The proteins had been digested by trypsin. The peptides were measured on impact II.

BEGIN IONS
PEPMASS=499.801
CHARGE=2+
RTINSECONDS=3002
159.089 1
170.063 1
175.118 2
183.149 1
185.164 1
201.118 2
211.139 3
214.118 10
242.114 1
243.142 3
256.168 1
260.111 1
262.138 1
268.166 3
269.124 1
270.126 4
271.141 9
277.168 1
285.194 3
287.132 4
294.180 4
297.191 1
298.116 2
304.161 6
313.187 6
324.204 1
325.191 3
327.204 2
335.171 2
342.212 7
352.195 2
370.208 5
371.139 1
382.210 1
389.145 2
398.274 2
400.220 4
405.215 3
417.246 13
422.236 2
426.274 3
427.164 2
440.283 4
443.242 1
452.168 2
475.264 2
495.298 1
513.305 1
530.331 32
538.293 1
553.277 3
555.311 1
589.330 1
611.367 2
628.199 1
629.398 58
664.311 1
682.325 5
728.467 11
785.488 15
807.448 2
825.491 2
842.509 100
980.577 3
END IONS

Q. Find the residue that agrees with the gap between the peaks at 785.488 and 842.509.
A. gap=57.021; residue=glycine (G); residue mass=57.021

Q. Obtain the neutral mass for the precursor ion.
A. M = (m/z − 1.00728) × 2 = 997.587 Da.

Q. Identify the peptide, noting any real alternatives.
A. {"GVGGVVLLER": "confident"}

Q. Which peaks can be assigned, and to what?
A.
175.118  y1
214.118  b3
271.141  b4
287.132  y2-NH3
304.161  y2
313.187  int. VGGV
342.212  a5
352.195  b5-H2O
370.208  b5
400.220  y3-NH3
417.246  y3
513.305  y4-NH3
530.331  y4
629.398  y5
728.467  y6
785.488  y7
825.491  y8-NH3
842.509  y8

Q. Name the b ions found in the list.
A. b3, b4 and b5.

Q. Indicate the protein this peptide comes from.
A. Sarcosine dehydrogenase, mitochondrial (Sardh, Q64380), residues 90 to 99.

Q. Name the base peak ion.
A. The signal at m/z 842.509 corresponds to y8, namely the last 8 residues (GGVVLLER), charge 1+.

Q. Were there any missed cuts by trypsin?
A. No site was missed.